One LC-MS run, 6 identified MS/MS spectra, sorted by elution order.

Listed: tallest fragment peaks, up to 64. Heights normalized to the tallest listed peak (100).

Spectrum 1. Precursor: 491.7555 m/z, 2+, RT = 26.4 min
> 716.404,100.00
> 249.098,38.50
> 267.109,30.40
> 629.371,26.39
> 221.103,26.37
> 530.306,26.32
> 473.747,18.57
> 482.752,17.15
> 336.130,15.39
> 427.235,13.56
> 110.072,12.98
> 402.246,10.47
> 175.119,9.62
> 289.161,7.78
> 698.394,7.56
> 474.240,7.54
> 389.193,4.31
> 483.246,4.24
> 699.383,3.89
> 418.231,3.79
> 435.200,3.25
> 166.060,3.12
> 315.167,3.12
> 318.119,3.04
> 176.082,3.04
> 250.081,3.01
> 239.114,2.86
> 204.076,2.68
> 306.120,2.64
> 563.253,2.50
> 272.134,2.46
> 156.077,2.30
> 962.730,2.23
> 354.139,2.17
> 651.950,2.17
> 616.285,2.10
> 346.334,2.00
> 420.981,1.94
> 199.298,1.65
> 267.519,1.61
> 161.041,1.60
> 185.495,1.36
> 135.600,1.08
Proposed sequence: EHSVQINR (confidence 0.99)
Monoisotopic mass: 981.4992 Da
From protein: SEC14-like protein 3 (SEC14L3, Q9UDX4)
Observed mass: 981.496 Da
Peak annotations:
| m/z | ion |
|---|---|
| 110.072 | H immonium |
| 175.119 | y1 |
| 239.114 | a2 |
| 249.098 | b2-H2O |
| 267.109 | b2 |
| 272.134 | y2-NH3 |
| 289.161 | y2 |
| 315.167 | internal SVQ |
| 336.130 | b3-H2O |
| 354.139 | b3 |
| 402.246 | y3 |
| 418.231 | y7-H2O++ |
| 427.235 | y7++ |
| 435.200 | b4-H2O |
| 482.752 | prec-H2O++ |
| 483.246 | prec-NH3++ |
| 530.306 | y4 |
| 563.253 | b5-H2O |
| 629.371 | y5 |
| 698.394 | y6-H2O |
| 699.383 | y6-NH3 |
| 716.404 | y6 |

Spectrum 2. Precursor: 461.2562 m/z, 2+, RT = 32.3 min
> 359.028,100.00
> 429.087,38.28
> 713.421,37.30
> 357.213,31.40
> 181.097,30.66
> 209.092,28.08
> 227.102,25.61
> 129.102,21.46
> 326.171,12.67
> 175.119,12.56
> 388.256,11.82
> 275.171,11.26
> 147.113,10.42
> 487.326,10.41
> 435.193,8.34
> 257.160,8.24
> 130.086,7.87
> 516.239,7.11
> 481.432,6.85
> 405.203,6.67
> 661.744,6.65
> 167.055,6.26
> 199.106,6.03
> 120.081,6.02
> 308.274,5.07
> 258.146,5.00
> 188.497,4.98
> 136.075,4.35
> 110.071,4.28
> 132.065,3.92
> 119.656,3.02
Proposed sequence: (pyro)-QPPEVIQK (confidence 0.99)
Monoisotopic mass: 920.4967 Da
From protein: SEC14-like protein 3 (SEC14L3, Q9UDX4)
Observed mass: 920.498 Da
Peak annotations:
| m/z | ion |
|---|---|
| 129.102 | y1-H2O |
| 130.086 | y1-NH3 |
| 147.113 | y1 |
| 181.097 | a2 |
| 199.106 | internal PE-CO |
| 209.092 | b2 |
| 227.102 | internal PE |
| 257.160 | y2-H2O |
| 258.146 | y2-NH3 |
| 275.171 | y2 |
| 326.171 | internal PEV |
| 357.213 | y6++ |
| 388.256 | y3 |
| 487.326 | y4 |
| 713.421 | y6 |

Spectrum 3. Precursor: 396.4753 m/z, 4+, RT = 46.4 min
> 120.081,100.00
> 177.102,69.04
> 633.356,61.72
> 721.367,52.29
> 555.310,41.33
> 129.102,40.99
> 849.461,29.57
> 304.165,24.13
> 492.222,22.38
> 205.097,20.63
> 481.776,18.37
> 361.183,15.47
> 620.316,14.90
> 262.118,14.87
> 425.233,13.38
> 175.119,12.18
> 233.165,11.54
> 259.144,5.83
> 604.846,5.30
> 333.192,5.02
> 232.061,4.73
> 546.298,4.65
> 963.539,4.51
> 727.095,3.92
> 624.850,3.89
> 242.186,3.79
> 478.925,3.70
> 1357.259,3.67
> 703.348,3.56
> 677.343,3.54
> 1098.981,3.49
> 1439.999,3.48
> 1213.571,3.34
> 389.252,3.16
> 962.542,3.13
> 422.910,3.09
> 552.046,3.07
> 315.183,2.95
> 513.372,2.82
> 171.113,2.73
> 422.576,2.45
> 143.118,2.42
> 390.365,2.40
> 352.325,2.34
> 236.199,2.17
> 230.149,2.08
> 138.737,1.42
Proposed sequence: IGFGVFLKTKMGER (confidence 0.99)
Monoisotopic mass: 1581.8701 Da
Observed mass: 1581.872 Da
Peak annotations:
| m/z | ion |
|---|---|
| 120.081 | F immonium |
| 143.118 | a2 |
| 171.113 | b2 |
| 175.119 | y1 |
| 177.102 | internal GF-CO |
| 205.097 | internal GF |
| 230.149 | internal KT |
| 242.186 | internal LK |
| 262.118 | internal GFG |
| 304.165 | y2 |
| 361.183 | y3 |
| 389.252 | internal FLK |
| 422.576 | y11+++ |
| 422.910 | y11+++ isotope |
| 425.233 | y7++ |
| 481.776 | y8++ |
| 492.222 | y4 |
| 555.310 | y9++ |
| 604.846 | y10++ |
| 620.316 | y5 |
| 633.356 | y11++ |
| 703.348 | y6-H2O |
| 721.367 | y6 |
| 849.461 | y7 |
| 962.542 | y8 |

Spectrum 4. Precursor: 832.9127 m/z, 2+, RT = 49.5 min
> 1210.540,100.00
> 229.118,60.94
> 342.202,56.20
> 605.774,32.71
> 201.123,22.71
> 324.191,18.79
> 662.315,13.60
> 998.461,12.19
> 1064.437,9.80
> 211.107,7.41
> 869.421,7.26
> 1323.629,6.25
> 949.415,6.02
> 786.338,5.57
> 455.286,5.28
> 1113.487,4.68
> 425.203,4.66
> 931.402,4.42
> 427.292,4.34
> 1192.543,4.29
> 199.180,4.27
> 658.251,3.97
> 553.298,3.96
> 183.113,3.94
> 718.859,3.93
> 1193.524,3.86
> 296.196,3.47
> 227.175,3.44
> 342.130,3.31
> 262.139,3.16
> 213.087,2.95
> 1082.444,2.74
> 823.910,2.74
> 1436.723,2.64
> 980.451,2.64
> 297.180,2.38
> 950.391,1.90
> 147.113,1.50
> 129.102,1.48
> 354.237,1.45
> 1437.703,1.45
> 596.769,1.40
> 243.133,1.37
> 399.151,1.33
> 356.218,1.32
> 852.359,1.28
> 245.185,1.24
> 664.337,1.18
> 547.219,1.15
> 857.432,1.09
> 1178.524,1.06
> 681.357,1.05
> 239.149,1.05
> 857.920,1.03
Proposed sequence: EVLLPDEGMQKYDK (confidence 0.99)
Monoisotopic mass: 1663.8127 Da
From protein: SEC14-like protein 3 (SEC14L3, Q9UDX4)
Observed mass: 1663.811 Da
Peak annotations:
| m/z | ion |
|---|---|
| 129.102 | y1-H2O |
| 147.113 | y1 |
| 199.180 | internal LL-CO |
| 201.123 | a2 |
| 211.107 | b2-H2O |
| 213.087 | internal PD |
| 227.175 | internal LL |
| 229.118 | b2 |
| 262.139 | y2 |
| 324.191 | b3-H2O |
| 342.130 | internal PDE |
| 342.202 | b3 |
| 399.151 | internal PDEG |
| 425.203 | y3 |
| 427.292 | a4 |
| 455.286 | b4 |
| 553.298 | y4 |
| 596.769 | y10-H2O++ |
| 605.774 | y10++ |
| 658.251 | internal PDEGMQ |
| 662.315 | y11++ |
| 681.357 | y5 |
| 718.859 | y12++ |
| 823.910 | prec-H2O++ |
| 869.421 | y7 |
| 980.451 | y8-H2O |
| 998.461 | y8 |
| 1113.487 | y9 |
| 1193.524 | y10-NH3 |
| 1210.540 | y10 |
| 1323.629 | y11 |

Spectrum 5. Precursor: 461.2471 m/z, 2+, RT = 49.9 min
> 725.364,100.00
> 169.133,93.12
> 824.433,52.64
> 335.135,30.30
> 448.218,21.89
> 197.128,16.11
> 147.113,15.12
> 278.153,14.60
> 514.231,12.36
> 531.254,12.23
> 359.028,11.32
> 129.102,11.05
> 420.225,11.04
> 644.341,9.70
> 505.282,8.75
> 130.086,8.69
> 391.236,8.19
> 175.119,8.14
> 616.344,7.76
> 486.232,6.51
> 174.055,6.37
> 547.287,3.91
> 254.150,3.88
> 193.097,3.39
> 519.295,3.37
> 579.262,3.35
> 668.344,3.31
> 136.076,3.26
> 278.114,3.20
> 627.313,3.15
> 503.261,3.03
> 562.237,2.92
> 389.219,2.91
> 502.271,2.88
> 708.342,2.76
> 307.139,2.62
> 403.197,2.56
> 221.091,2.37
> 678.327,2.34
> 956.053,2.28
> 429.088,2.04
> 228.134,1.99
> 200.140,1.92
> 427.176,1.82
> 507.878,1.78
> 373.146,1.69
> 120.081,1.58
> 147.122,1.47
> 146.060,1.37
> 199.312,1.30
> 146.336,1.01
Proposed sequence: PVGYNLMK (confidence 0.99)
Monoisotopic mass: 920.4790 Da
From protein: SEC14-like protein 3 (SEC14L3, Q9UDX4)
Observed mass: 920.480 Da
Peak annotations:
| m/z | ion |
|---|---|
| 129.102 | y1-H2O |
| 130.086 | y1-NH3 |
| 136.076 | Y immonium |
| 147.113 | y1 |
| 169.133 | a2 |
| 193.097 | internal GY-CO |
| 197.128 | b2 |
| 200.140 | internal NL-CO |
| 221.091 | internal GY |
| 228.134 | internal NL |
| 254.150 | b3 |
| 278.114 | internal YN |
| 278.153 | y2 |
| 335.135 | internal GYN |
| 391.236 | y3 |
| 448.218 | internal GYNL |
| 503.261 | a5 |
| 505.282 | y4 |
| 514.231 | b5-NH3 |
| 531.254 | b5 |
| 616.344 | a6 |
| 627.313 | b6-NH3 |
| 644.341 | b6 |
| 668.344 | y5 |
| 708.342 | y6-NH3 |
| 725.364 | y6 |
| 824.433 | y7 |

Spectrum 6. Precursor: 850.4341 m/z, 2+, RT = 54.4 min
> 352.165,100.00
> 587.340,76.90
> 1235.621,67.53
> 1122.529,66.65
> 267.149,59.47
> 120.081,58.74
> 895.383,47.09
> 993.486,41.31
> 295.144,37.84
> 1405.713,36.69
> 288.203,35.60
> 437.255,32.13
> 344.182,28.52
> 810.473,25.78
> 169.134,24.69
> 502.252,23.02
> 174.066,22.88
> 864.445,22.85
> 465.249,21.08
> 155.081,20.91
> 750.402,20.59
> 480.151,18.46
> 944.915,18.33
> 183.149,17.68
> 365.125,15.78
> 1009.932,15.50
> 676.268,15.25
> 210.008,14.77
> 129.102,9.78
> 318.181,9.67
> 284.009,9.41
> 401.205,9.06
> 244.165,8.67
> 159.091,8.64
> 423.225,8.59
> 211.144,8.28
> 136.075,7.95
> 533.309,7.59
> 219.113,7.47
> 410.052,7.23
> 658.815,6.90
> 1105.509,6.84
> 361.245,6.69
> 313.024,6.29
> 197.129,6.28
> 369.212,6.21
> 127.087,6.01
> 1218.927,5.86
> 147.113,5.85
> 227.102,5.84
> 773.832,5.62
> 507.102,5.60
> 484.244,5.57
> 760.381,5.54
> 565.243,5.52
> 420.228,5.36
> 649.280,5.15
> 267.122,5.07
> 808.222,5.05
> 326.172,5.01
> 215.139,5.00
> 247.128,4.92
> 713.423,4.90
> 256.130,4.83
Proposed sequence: FFGLLEENYPETLK (confidence 0.99)
Monoisotopic mass: 1698.8505 Da
From protein: SEC14-like protein 3 (SEC14L3, Q9UDX4)
Observed mass: 1698.854 Da
Peak annotations:
| m/z | ion |
|---|---|
| 120.081 | F immonium |
| 129.102 | y1-H2O |
| 136.075 | Y immonium |
| 147.113 | y1 |
| 197.129 | internal TL-H2O |
| 215.139 | internal TL |
| 227.102 | internal PE |
| 267.149 | a2 |
| 295.144 | b2 |
| 318.181 | internal FGL |
| 326.172 | internal ETL-H2O |
| 344.182 | internal ETL |
| 352.165 | b3 |
| 361.245 | y3 |
| 437.255 | a4 |
| 465.249 | b4 |
| 587.340 | y5 |
| 750.402 | y6 |
| 864.445 | y7 |
| 993.486 | y8 |
| 1105.509 | y9-NH3 |
| 1122.529 | y9 |
| 1235.621 | y10 |
| 1405.713 | y12 |

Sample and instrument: The analysed material came from Homo sapiens. Fragmentation mode: HCD.